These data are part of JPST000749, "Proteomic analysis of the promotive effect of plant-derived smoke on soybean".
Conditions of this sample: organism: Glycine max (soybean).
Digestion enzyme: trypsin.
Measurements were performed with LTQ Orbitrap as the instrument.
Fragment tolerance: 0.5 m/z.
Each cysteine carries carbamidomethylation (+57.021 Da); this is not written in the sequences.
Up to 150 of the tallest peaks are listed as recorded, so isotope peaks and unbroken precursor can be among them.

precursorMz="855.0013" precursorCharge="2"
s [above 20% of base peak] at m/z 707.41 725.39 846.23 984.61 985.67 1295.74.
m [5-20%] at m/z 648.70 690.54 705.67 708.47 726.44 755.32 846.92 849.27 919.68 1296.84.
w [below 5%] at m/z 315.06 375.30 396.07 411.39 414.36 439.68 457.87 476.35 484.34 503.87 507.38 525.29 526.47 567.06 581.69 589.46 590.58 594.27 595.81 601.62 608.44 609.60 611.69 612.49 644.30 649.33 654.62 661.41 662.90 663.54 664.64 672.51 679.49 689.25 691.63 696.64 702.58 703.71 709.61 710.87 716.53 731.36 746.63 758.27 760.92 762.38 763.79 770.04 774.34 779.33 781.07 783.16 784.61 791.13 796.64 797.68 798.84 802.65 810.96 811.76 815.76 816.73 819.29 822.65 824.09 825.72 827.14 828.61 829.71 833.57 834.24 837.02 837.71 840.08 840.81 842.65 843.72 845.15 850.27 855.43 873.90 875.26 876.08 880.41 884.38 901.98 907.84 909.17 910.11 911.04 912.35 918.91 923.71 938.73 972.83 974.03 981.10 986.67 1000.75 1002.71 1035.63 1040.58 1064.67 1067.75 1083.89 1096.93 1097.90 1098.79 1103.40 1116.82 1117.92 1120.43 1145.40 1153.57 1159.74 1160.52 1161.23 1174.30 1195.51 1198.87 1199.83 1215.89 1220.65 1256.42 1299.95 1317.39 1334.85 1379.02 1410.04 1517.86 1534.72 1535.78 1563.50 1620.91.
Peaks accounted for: 476.35 is y4, 816.73 is y7 +NLL, 984.61 is y9 +PA, 1097.90 is y10 +I, 1295.74 is y12 +PT, 648.70 is y12++, 705.67 is y13++ +N, 755.32 is y14++ +V, 414.36 is b4, 725.39 is b7 +PTI, 1334.85 is b13, 707.41 is b7-H2O, 1215.89 is b12-H2O, 846.23 is p-H2O++, 846.92 is p-NH3++, 726.44 is b7 isotope, 985.67 is y9 isotope, 1098.79 is y10 isotope, 1296.84 is y12 isotope
Proposed sequence: VTVNPTIPANLLTSIR
Posterior probability: 99%
Mods: none
Calculated mass: 1707.9883 Da
Precursor error: -0.2 ppm
Explained intensity: 60%
Cleavages seen: 8 of 15
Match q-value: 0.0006
Precursor neutral mass: 1707.988 Da